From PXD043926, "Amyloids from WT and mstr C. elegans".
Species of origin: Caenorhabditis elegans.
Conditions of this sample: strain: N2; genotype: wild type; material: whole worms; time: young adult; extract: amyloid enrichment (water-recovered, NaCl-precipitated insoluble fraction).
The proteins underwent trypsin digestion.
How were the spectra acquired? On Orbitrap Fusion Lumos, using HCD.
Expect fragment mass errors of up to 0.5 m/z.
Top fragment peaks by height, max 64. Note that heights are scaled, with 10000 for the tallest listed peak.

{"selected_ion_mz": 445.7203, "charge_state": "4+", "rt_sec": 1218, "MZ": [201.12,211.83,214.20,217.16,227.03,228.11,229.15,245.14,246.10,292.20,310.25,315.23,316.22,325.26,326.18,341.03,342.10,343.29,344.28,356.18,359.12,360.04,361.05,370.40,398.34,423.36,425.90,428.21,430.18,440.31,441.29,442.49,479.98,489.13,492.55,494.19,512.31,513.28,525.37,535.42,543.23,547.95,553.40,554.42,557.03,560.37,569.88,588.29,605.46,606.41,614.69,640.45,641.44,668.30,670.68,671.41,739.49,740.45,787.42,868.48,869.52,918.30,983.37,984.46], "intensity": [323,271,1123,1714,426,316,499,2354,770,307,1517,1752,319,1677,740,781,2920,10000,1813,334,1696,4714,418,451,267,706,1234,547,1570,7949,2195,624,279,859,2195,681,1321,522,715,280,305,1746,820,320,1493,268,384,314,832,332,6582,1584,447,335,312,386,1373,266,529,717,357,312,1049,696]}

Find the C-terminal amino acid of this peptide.
Lysine, written K.

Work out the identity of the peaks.
214.20 is b2, 292.20 is y2-H2O, 310.25 is y2, 315.23 is a3, 325.26 is b3-H2O, 343.29 is b3, 425.90 is y7-H2O²⁺, 440.31 is b4, 492.55 is y8²⁺, 512.31 is y4, 513.28 is y4 M+1, 525.37 is a5, 535.42 is b5-H2O, 547.95 is y9-H2O²⁺, 553.40 is b5, 554.42 is b5 M+1, 557.03 is y9²⁺, 605.46 is y10-H2O²⁺, 614.69 is y10²⁺, 640.45 is y5, 641.44 is y5 M+1, 668.30 is b6, 739.49 is y6, 740.45 is y6 M+1, 868.48 is y7, 869.52 is y7 M+1

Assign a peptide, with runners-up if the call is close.
RGEPLDEDEVKAMYK
Estimated probability: 99%

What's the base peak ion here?
At m/z 343.29: b3, corresponding to the first 3 residues (RGE), charge 1+.